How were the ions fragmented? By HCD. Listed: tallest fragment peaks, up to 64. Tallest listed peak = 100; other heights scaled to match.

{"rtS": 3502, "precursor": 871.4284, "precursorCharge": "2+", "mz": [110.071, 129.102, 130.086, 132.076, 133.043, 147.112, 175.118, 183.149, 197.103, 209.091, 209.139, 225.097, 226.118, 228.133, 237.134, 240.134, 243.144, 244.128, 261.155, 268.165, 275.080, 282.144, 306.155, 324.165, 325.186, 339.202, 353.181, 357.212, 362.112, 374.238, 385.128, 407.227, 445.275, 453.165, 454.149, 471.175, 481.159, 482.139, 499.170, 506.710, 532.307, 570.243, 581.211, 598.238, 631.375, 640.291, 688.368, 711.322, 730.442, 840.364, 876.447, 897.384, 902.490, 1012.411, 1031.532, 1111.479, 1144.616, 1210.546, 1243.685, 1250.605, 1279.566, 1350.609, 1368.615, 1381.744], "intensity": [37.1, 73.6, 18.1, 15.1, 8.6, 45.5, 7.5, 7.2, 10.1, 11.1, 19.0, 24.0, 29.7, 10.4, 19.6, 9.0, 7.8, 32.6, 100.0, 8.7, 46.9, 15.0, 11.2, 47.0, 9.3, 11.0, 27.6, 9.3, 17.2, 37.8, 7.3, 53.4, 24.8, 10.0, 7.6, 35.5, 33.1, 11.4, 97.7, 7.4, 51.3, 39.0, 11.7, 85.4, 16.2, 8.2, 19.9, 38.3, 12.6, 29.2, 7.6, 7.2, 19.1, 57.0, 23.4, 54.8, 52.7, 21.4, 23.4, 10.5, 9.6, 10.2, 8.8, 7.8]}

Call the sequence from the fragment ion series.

Given a precursor m/z of 871.4284 and a charge of 2+, the neutral mass equals 1740.842 Da.

Reading the y ions from the C-terminus, with water plus a proton (19.018) as the start:
y1 147.112: +128.094 = K
y2 261.155: +114.043 = N
y3 374.238: +113.083 = L/I
y4 445.275: +71.037 = A
y5 532.307: +87.032 = S
y6 631.375: +99.068 = V
y7 730.442: +99.067 = V
y9 902.490: +172.048 = a gap (could be D + G, in either order)
y10 1031.532: +129.042 = E
y11 1144.616: +113.084 = L/I
y12 1243.685: +99.069 = V
Going from the last y ion to the whole peptide (MH+): 498.16 = residues not identified by this step

b ladder from the N-terminus, baseline proton = 1.007:
b2 275.080: +274.073 = a gap (could be C(+57.02) + N, in either order)
b3 362.112: +87.032 = S
b4 499.170: +137.058 = H
b5 598.238: +99.068 = V
b6 711.322: +113.084 = L/I
b7 840.364: +129.042 = E
b8 897.384: +57.020 = G
b9 1012.411: +115.027 = D
b10 1111.479: +99.068 = V
b11 1210.546: +99.067 = V
b13 1368.615: +158.069 = a gap (could be A + S, or G + T, in either order)
Beyond the last b ion, up to the whole peptide (MH+, less water): 355.22 = residues not identified by this step

Together the steps give <gap 274.073>SHVLEGDVVSALNK, with each open stretch written as its mass. Leu and Ile weigh the same, so both are written L.

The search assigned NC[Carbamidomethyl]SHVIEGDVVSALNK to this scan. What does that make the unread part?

The gap of 274.073 is NC[Carbamidomethyl], calculated 274.074.
Whole peptide: calculated 1740.846 Da, measured 1740.842.

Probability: 99%
Marked peaks: imm. H (110.071), y1-18 (129.102), y1-17 (130.086), imm. C(cam) (133.043), y1 (147.112), internal SH-28 (197.103), internal HV-28 (209.139), internal SH (225.097), internal LN (228.133), internal HV (237.134), y2-18 (243.144), y2-17 (244.128), y2 (261.155), b2 (275.080), internal SHV-18 (306.155), internal SHV (324.165), y3-17 (357.212), b3 (362.112), y3 (374.238), internal C[Carbamidomethyl]SH (385.128), y4 (445.275), a4 (471.175), b4-18 (481.159), b4-17 (482.139), b4 (499.170), b9(2+) (506.710), y5 (532.307), a5 (570.243), b5-17 (581.211), b5 (598.238), y6 (631.375), b12-18(2+) (640.291), b6 (711.322), y7 (730.442), b7 (840.364), b8 (897.384), y9 (902.490), b9 (1012.411), y10 (1031.532), b10 (1111.479), y11 (1144.616), b11 (1210.546), y12 (1243.685), b12-18 (1279.566), b13-18 (1350.609), b13 (1368.615)